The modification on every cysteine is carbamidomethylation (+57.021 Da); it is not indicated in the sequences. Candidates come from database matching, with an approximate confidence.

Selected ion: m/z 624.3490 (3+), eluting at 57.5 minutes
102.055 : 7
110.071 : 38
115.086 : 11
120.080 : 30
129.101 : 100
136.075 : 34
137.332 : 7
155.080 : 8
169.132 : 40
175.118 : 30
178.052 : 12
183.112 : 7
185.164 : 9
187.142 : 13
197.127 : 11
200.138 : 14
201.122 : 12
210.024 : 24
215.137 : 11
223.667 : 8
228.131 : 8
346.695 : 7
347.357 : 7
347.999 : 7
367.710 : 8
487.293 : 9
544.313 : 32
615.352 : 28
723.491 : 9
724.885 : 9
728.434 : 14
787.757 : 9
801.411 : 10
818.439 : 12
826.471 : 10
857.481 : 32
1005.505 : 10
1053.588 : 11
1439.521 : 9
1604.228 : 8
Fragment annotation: y1 at 175.118; y4 at 487.293; y5 at 544.313; y6 at 615.352; y7 at 728.434; y8 at 857.481; y10 at 1053.588; b7 at 818.439; b7-NH3 at 801.411; imm(E) at 102.055; imm(F) at 120.080
Peptide candidates:
#1 VFKSEVQPVEIAGALQR: 0.90
Chemical formula: C84H139N23O25
Explained intensity: 32%
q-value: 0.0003
Protein match: FHA domain-containing protein (SCO3843, Q9XA21)
Position in protein: 22-38
Observed mass: 1870.025 Da
Order not shown by the fragments: V1-Q7, P8-V9, A14-Q16

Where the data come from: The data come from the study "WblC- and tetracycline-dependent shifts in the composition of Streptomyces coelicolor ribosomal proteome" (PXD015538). Derived from Streptomyces coelicolor A3(2). Sample details: strain: A3(2); material: 70S ribosome fraction; genotype: wild type; treatment: untreated. Proteolytic enzyme: trypsin. Which instrument and fragmentation? Q Exactive and HCD.